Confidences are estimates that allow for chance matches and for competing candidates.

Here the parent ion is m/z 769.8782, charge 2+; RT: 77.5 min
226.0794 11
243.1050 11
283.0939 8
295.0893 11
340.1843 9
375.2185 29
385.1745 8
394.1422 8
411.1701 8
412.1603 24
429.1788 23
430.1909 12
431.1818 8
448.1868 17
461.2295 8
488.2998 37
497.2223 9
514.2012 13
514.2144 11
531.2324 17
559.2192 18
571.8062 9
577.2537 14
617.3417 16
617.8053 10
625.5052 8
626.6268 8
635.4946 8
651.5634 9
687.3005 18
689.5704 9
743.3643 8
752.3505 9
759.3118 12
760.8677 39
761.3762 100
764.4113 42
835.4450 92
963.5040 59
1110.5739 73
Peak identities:
- 226.0794: b2-NH3
- 243.1050: b2
- 375.2185: y3
- 411.1701: b3-H2O
- 412.1603: b3-NH3
- 429.1788: b3
- 461.2295: internal AFEI
- 488.2998: y4
- 559.2192: b4-NH3
- 617.3417: y5
- 760.8677: parent-H2O 2+
- 764.4113: y6
- 835.4450: y7
- 963.5040: y8
- 1110.5739: y9
Proposed peptide: QNWFQAFEILDK
Match confidence: confident
Modifications: none
Chemical formula: C73H103N17O20
Monoisotopic mass: 1537.7565 Da
Mass error: -9.5 ppm
Matched intensity: 58%
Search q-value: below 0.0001
Neutral mass: 1537.742 Da
Order not fixed by the main ion series: Q1-N2, L10-K12

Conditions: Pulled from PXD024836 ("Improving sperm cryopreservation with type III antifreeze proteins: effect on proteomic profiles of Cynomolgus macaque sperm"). Protein digestion was performed with trypsin. Data were collected on timsTOF Pro.